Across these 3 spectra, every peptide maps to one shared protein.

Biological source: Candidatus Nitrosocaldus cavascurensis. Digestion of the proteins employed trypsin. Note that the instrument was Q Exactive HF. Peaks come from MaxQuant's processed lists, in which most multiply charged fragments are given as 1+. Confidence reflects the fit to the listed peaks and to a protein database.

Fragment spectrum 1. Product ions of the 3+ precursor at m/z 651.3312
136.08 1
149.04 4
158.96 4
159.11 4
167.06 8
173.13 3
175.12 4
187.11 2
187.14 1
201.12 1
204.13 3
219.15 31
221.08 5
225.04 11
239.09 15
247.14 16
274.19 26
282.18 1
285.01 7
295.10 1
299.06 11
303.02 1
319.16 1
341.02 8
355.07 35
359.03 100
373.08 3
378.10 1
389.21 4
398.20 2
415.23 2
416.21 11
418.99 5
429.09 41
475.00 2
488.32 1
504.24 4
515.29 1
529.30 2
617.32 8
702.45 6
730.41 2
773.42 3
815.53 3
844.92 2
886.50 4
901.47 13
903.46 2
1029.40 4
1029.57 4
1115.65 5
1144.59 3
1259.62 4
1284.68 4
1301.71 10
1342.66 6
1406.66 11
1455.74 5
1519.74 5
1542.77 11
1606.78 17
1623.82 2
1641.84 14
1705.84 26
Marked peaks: 175.12: y1 | 219.15: a2 | 247.14: b2 | 274.19: y2 | 378.10: int M[Oxidation]DD | 389.21: y3 | 415.23: b4-H2O | 504.24: y4 | 515.29: y9++ | 617.32: y5 | 730.41: y6 | 844.92: y15-NH3++ | 901.47: y8 | 1029.57: y9 | 1144.59: y10 | 1259.62: y11 | 1342.66: y12-CH4SO | 1406.66: y12 | 1455.74: y13-CH4SO | 1519.74: y13 | 1542.77: y14-CH4SO | 1606.78: y14 | 1641.84: y15-CH4SO | 1705.84: y15
Possible identities: {"FVVSIM[Oxidation]DDKGNILDDVR": "99%"}

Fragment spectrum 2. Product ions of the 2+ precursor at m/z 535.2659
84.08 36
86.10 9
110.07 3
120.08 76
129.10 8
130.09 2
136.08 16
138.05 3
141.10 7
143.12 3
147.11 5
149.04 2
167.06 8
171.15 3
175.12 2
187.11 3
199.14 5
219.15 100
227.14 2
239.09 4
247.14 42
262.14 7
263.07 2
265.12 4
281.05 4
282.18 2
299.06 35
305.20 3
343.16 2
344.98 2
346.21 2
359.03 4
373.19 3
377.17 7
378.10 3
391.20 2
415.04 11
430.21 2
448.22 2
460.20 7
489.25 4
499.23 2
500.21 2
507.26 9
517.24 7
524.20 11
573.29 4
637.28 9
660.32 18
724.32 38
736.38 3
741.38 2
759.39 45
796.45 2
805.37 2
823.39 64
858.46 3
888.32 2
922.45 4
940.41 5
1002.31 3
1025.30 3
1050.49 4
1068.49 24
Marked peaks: 84.08: immonium K-NH3 | 86.10: immonium L/I | 120.08: immonium F | 129.10: y1-H2O | 130.09: y1-NH3 | 147.11: y1 | 171.15: int VV-CO | 187.11: int VS | 199.14: int VV | 219.15: a2 | 247.14: b2 | 262.14: y2 | 263.07: int M[Oxidation]D | 346.21: b3 | 377.17: y3 | 378.10: int M[Oxidation]DD | 460.20: y4-CH4SO | 524.20: y4 | 573.29: y5-CH4SO | 637.28: y5 | 660.32: y6-CH4SO | 724.32: y6 | 759.39: y7-CH4SO | 805.37: y7-H2O | 823.39: y7 | 858.46: y8-CH4SO | 922.45: y8
Possible identities: {"FVVSIM[Oxidation]DDK": "99%"}

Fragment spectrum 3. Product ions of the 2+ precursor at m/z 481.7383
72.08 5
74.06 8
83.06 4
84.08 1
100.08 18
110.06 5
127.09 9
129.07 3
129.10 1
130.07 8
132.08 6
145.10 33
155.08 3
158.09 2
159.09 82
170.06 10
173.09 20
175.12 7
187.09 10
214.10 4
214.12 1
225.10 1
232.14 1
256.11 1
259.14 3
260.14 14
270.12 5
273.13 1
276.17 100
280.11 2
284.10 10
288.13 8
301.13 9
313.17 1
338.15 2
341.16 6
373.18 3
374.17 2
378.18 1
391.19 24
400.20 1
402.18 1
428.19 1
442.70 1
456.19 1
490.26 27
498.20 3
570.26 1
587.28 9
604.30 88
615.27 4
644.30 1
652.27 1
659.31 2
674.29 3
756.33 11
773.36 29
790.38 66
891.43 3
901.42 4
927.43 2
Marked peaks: 72.08: immonium V | 74.06: immonium T | 145.10: a2 | 155.08: b2-H2O | 158.09: y1-NH3 | 159.09: immonium W | 173.09: b2 | 175.12: y1 | 214.12: int NV | 259.14: y2-NH3 | 260.14: int TW-CO | 270.12: int TW-H2O | 273.13: int WN-CO | 276.17: y2 | 288.13: int TW | 301.13: int WN | 341.16: b3-H2O | 373.18: y3-H2O | 374.17: y3-NH3 | 391.19: y3 | 400.20: int WNV | 402.18: int TWN | 456.19: b4-NH3 | 490.26: y4 | 587.28: y5-NH3 | 604.30: y5 | 773.36: y6-NH3 | 790.38: y6 | 891.43: y7
Possible identities: {"ATWNVDTR": "99%"}

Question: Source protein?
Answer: Peptide/opine/nickel ABC uptake transporter, substrate-binding protein (NCAV_0776, A0A2K5AQR5).

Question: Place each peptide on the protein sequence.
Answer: ATWNVDTR (433-440), FVVSIMDDK (837-845), FVVSIMDDKGNILDDVR (837-853).

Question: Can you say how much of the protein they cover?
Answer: Coverage: 25 of 954 residues, 3%.